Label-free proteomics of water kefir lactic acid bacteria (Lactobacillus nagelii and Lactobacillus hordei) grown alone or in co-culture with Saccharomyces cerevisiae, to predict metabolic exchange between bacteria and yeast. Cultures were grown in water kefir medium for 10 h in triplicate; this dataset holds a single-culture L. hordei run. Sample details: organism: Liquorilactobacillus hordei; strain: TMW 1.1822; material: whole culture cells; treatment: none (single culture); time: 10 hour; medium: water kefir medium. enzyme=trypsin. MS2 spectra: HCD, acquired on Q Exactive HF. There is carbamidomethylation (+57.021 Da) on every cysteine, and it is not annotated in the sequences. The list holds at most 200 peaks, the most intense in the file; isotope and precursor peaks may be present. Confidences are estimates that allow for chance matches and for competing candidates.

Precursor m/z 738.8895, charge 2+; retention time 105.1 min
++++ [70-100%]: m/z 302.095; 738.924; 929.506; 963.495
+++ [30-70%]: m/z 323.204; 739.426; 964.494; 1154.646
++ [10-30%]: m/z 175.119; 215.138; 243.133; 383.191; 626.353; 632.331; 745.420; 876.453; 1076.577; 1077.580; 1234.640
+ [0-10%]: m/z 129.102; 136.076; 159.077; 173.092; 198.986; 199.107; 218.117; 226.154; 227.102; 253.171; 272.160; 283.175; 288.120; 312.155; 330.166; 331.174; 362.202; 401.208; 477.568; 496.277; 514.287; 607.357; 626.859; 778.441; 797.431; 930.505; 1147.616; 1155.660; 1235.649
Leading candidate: LESALSMIQDTIR (0.99)
Mods: none; Calculated monoisotopic mass: 1475.7654 Da; Intensity explained: 45%; Bonds covered: 8 of 12; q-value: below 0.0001; Protein: Ferrous iron transport protein B (BSQ49_08545, A0A3Q8CXX1)
Matched peaks:
mz,ion
175.119,y1+
632.331,y5+
745.420,y6+
876.453,y7+
963.495,y8+
1076.577,y9+
1147.616,y10+
1234.640,y11+
243.133,b2+
330.166,b3+
401.208,b4+
514.287,b5+
312.155,b3-H2O+
383.191,b4-H2O+
496.277,b5-H2O+
215.138,a2+
159.077,int(SA)
272.160,int(SAL)
288.120,int(ESA)
964.494,y8+ M+1
1077.580,y9+ M+1
1235.649,y11+ M+1